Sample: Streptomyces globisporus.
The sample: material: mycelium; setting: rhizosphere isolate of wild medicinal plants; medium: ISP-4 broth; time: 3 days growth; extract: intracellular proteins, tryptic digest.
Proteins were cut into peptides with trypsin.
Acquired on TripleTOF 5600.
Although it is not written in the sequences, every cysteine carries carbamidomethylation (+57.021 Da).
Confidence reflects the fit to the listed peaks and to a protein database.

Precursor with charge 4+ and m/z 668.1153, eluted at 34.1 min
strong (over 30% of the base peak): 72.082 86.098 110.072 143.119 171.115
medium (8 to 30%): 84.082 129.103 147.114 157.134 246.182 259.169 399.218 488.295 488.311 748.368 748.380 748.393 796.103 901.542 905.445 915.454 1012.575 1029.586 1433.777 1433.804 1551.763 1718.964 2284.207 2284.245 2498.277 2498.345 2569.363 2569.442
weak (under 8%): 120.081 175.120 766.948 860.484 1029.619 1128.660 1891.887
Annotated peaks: 147.114 -> y1 +K, 246.182 -> y2 +V, 901.542 -> y9, 1029.586 -> y10 +Q, 1128.660 -> y11 +V, 1433.804 -> y14 +PAH, 766.948 -> y15++ +V, 1718.964 -> y17 +AD, 796.103 -> y24+++, 171.115 -> b2 +VA, 129.103 -> y1-H2O, 1012.575 -> y10-NH3, 143.119 -> a2, 72.082 -> Imm-V, 84.082 -> Imm-K-NH3, 86.098 -> Imm-L/I, 110.072 -> Imm-H
Proposed peptides: {"VALTSTAGHIADVPAHVQGSGLIDIVK": "fairly high, 90%"}
Mods: none
Precursor error: -8.5 ppm
Bond coverage: 10 of 26
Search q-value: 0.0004
Neutral mass: 2668.432 Da
Order taken from the database: V1-A2, T4-I10, A11-D12, P14-H16, G19-I25